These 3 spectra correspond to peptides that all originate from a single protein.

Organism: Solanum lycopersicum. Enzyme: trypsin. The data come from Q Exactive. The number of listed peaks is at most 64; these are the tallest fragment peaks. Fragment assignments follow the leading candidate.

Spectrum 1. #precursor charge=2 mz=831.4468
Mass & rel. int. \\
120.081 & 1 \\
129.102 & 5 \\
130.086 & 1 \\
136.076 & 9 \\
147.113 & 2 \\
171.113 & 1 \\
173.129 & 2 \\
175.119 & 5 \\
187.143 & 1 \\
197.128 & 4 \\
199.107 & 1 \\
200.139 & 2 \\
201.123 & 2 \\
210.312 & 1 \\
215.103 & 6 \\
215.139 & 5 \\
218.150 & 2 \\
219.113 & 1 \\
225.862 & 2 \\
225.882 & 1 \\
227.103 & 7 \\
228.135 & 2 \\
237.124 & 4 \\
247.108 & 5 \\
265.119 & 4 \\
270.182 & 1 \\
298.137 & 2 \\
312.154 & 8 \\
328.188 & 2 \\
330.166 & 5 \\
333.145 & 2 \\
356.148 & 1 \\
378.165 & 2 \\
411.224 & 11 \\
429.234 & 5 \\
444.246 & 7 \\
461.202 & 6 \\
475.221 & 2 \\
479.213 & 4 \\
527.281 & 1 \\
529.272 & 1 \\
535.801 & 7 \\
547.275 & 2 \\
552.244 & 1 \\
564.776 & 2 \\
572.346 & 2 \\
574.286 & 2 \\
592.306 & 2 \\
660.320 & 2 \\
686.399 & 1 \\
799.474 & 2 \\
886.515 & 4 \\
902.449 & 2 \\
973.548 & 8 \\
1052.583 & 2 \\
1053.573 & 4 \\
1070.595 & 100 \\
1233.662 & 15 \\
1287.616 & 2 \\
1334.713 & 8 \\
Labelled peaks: {"175.119": "y1 +R", "572.346": "y5", "686.399": "y6 +N", "799.474": "y7 +L", "886.515": "y8 +S", "973.548": "y9 +S", "1070.595": "y10 +P", "535.801": "y10^2+", "1233.662": "y11 +Y", "1334.713": "y12 +T", "215.103": "b2 +VD", "328.188": "b3 +I", "429.234": "b4 +T", "592.306": "b5 +Y", "1052.583": "y10-H2O", "1053.573": "y10-NH3", "527.281": "y10-NH3^2+", "411.224": "b4-H2O", "574.286": "b5-H2O", "173.129": "int SL-CO", "187.143": "int IT-CO", "197.128": "int IT-H2O", "200.139": "int LN-CO", "201.123": "int SL", "215.139": "int IT", "228.135": "int LN", "237.124": "int TY-CO", "247.108": "int TY-H2O", "265.119": "int TY", "312.154": "int DIT-H2O", "330.166": "int DIT", "136.076": "immonium Y"}
Potential peptides:
1. VDITYPSSLNGQLVR [high]

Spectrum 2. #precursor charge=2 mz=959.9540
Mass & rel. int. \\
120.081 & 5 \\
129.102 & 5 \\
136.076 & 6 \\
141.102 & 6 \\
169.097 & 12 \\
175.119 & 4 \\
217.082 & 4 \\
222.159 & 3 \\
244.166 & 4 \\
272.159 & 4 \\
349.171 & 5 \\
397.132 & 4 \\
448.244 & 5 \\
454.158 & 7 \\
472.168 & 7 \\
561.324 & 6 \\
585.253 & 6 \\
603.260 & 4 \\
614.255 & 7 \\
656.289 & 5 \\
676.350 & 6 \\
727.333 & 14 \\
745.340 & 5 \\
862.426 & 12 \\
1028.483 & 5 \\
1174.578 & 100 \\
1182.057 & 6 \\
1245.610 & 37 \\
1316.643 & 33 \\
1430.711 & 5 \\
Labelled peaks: {"349.171": "y3 +SDK", "448.244": "y4 +V", "561.324": "y5 +L", "676.350": "y6 +D", "862.426": "y7 +W", "1174.578": "y10 +PSQ", "1245.610": "y11 +A", "1316.643": "y12 +A", "217.082": "b2 +ES", "603.260": "b6", "745.340": "b8 +AA", "129.102": "y1-H2O", "472.168": "b5-H2O", "585.253": "b6-H2O", "656.289": "b7-H2O", "727.333": "b8-H2O", "141.102": "int AP-CO", "169.097": "int AP", "272.159": "int TGL", "614.255": "int PSQWD"}
Potential peptides:
1. ESDTGLAAPSQWDLVSDK [high]

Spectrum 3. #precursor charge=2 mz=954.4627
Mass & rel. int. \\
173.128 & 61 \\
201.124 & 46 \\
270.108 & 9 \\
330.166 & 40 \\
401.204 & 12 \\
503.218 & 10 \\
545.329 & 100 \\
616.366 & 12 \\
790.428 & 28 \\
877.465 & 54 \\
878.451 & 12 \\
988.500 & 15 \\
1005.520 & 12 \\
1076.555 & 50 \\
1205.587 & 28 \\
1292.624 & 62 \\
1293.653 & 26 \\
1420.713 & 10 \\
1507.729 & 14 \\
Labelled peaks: {"545.329": "y5", "616.366": "y6 +A", "790.428": "y8 +SS", "877.465": "y9 +S", "1005.520": "y10 +Q", "1076.555": "y11 +A", "1205.587": "y12 +E", "1292.624": "y13 +S", "1420.713": "y14 +Q", "1507.729": "y15 +S", "201.124": "b2 +SI", "330.166": "b3 +E", "401.204": "b4 +A", "988.500": "y10-NH3", "173.128": "a2"}
Potential peptides:
1. SIEASQSEAQSSSAPSTLK [high]

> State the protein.
AAA+ ATPase domain-containing protein (A0A3Q7GVY6).

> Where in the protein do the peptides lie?
SIEASQSEAQSSSAPSTLK (20-38), VDITYPSSLNGQLVR (106-120), ESDTGLAAPSQWDLVSDK (435-452).

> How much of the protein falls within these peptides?
52 of the 818 residues, or 6%.